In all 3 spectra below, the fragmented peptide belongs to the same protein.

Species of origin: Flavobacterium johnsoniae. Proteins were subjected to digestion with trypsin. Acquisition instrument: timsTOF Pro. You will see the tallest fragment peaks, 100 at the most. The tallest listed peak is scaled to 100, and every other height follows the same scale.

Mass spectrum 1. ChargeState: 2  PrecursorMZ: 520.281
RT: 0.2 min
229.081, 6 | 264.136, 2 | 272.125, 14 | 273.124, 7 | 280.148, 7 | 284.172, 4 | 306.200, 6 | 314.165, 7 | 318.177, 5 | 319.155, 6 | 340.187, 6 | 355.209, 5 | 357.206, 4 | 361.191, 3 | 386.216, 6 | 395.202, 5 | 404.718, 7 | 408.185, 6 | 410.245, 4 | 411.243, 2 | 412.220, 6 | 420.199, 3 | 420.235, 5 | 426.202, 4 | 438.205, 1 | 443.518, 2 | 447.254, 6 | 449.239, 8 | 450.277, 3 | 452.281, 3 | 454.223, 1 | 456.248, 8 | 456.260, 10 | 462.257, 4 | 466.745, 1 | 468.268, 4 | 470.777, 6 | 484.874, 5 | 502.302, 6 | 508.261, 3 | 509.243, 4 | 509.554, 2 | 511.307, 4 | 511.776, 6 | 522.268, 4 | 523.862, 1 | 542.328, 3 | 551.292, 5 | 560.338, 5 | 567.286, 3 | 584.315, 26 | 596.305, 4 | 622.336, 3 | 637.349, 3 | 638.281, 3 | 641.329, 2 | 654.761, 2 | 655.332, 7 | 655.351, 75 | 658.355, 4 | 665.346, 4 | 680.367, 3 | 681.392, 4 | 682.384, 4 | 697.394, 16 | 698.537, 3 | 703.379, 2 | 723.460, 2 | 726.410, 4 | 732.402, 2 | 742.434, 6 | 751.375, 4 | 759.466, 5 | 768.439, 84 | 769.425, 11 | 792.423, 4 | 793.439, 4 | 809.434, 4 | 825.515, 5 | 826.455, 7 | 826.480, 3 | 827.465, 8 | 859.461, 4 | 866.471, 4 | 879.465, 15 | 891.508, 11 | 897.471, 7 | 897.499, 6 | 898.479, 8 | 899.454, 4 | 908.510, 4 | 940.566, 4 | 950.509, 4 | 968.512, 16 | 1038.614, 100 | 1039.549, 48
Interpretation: AAEIAQTAHK (secure, 99%)
Peaks accounted for:
272.125,b3
284.172,y2
355.209,y3
449.239,y8^2+
456.248,b5
456.260,y4
511.776,precursor-17^2+
567.286,b6-17
584.315,b6
637.349,y6-18
655.351,y6
768.439,y7
879.465,y8-18
897.471,y8
898.479,y8 isotope
950.509,y9-18
968.512,y9
1039.549,precursor

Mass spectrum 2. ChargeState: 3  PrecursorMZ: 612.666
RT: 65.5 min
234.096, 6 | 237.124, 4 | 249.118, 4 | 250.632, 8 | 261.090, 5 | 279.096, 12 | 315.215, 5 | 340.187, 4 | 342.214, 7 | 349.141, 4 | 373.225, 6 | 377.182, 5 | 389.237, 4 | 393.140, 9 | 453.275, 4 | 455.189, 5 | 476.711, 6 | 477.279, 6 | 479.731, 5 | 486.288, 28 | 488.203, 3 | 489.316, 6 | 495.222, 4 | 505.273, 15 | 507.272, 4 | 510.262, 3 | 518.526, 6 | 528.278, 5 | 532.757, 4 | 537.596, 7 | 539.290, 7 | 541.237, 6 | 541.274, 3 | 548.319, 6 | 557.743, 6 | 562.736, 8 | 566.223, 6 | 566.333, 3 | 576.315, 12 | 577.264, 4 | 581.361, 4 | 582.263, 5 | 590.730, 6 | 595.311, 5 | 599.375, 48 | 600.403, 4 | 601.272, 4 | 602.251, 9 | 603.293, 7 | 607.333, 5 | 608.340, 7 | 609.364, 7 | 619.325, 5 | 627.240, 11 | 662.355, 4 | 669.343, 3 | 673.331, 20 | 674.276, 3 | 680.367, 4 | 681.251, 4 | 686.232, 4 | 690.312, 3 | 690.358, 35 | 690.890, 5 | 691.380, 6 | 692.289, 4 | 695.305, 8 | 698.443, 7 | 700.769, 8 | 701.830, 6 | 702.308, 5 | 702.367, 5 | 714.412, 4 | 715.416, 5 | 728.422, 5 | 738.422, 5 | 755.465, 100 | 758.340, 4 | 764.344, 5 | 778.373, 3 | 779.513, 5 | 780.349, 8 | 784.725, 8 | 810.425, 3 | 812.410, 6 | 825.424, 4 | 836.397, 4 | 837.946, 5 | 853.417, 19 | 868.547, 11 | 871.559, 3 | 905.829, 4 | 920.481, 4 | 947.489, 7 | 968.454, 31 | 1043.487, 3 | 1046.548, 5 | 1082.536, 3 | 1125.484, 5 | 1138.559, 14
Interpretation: KAAAYANYDLGVLPIEK (secure, 99%)
Peaks accounted for:
279.096,int(YD)
340.187,int(PIE)
342.214,b4
377.182,int(AAAY)
389.237,y3
393.140,int(NYD)
477.279,a5
486.288,y4
505.273,b5
532.757,b10-17^2+
541.274,b10^2+
548.319,a6
576.315,b6
581.361,y5-18
599.375,y5
619.325,b12^2+
673.331,b7-17
690.358,b7
698.443,y6
755.465,y7
810.425,y15-17^2+
825.424,a8
836.397,b8-17
853.417,b8
868.547,y8
968.454,b9
1138.559,b11

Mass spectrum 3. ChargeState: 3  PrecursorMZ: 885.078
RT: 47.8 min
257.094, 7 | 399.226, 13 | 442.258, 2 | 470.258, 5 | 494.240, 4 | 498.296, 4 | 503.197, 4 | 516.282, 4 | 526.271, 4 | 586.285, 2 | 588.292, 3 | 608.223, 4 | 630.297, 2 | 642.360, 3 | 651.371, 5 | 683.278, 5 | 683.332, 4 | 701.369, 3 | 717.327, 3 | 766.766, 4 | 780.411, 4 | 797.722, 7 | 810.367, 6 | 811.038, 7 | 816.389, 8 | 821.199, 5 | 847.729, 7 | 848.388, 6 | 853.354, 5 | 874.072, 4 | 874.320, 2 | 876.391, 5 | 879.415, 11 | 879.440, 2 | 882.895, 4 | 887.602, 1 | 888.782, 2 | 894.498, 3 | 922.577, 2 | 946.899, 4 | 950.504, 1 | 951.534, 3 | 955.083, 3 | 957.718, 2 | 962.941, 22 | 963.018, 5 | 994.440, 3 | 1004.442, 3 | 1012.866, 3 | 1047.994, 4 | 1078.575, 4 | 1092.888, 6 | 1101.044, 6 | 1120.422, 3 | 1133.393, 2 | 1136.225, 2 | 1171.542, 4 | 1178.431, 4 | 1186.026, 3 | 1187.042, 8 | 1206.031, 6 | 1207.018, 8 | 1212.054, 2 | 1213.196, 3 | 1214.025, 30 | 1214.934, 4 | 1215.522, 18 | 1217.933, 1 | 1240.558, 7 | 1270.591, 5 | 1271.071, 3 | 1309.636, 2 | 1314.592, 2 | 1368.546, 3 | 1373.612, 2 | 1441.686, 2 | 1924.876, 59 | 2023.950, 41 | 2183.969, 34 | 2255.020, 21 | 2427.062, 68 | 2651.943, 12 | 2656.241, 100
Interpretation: LLGDAC(cam)VSFDEHC(cam)AQGIEPNHKR (secure, 99%)
Peaks accounted for:
399.226,b4
470.258,b5
630.297,b6
651.371,y5
780.411,y6
816.389,b8
879.415,precursor-17^3+
950.504,y8
962.941,y16^2+
1078.575,y9
1214.025,y21^2+
1270.591,y22^2+
1309.636,y11
1924.876,y16
2023.950,y17
2183.969,y18
2255.020,y19
2427.062,y21

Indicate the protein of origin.
Fumarate hydratase class II (fumC, A0A1J7CDX7).

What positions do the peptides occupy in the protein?
KAAAYANYDLGVLPIEK (53-69), LLGDACVSFDEHCAQGIEPNHKR (376-398), AAEIAQTAHK (422-431).

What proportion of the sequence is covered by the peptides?
11% of the protein: 50 of 461 residues.